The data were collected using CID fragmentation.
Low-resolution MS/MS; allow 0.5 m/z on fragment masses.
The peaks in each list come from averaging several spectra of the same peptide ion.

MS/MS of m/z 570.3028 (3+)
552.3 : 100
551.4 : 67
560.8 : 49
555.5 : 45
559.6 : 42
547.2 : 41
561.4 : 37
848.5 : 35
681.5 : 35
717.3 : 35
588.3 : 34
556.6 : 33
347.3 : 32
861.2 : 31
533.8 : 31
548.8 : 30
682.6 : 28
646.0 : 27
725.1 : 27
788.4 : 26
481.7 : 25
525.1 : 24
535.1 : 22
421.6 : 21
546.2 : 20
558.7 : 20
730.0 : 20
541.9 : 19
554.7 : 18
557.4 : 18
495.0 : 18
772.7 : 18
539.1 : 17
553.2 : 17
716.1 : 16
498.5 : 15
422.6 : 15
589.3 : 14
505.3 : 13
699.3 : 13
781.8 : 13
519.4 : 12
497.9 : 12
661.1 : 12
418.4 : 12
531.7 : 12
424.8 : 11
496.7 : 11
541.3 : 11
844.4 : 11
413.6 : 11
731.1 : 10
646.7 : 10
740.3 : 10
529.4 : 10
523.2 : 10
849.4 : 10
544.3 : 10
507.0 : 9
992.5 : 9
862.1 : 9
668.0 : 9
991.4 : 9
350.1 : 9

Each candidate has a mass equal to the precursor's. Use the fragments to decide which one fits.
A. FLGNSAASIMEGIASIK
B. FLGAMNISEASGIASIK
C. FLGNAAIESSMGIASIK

Select A (FLGNSAASIMEGIASIK). Matched b and y fragment ions: 16 for A, 8 for B and 6 for C.

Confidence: 99%
What each peak is:
ion	m/z
y3	347.3
y4	418.4
y8(2+)	424.8
b10(2+)	496.7
b11-18(2+)	552.3
y11(2+)	560.8
b11(2+)	561.4
y6	588.3
y6 iso1	589.3
y7-18	699.3
y7	717.3
y15(2+) or b15(2+)	725.1
b16(2+) or y16(2+)	781.8
y8	848.5
y8 iso1	849.4
b9	861.2
b9 iso1	862.1
b10	992.5